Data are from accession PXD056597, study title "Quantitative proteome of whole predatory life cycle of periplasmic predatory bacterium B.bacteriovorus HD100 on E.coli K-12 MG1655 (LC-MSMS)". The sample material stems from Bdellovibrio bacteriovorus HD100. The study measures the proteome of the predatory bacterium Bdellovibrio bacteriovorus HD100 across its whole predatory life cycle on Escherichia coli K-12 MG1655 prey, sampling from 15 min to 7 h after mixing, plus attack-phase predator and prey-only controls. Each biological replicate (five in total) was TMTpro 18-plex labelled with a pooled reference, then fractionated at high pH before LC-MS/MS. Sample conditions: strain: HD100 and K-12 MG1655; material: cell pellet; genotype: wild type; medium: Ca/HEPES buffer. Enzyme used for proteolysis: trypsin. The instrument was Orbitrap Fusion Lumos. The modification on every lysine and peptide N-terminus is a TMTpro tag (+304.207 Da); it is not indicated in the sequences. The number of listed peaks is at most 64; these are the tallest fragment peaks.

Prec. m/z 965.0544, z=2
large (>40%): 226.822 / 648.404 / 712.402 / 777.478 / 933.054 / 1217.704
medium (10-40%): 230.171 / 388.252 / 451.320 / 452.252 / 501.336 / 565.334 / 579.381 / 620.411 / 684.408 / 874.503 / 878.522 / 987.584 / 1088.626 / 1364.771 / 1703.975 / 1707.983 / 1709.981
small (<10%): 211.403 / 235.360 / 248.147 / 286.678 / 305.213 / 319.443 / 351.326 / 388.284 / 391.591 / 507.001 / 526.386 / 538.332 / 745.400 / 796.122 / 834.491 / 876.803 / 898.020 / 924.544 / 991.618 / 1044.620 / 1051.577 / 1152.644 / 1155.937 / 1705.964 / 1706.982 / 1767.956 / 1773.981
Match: M[Oxidation]LFPEITPTQK
P(correct): 0.99
Modified residues: oxidation on M1 | Molecular formula: C76[13C]14H147N15[15N]4O24S | Calculated mass: 1928.0938 Da | Precursor mass error: +0.2 ppm | Protein's organism: Bdellovibrio bacteriovorus | Measured neutral mass: 1928.094 Da
Peak identities: 451.320: y1; 579.381: y2; 777.478: y4; 878.522: y5; 991.618: y6; 1217.704: y8; 1364.771: y9; 452.252: b1; 565.334: b2; 712.402: b3; 1051.577: b6; 1152.644: b7; 501.336: b2-CH4SO; 648.404: b3-CH4SO; 874.503: b5-CH4SO; 987.584: b6-CH4SO; 1088.626: b7-CH4SO; 684.408: a3; 933.054: precursor-CH4SO++; 305.213: intact tag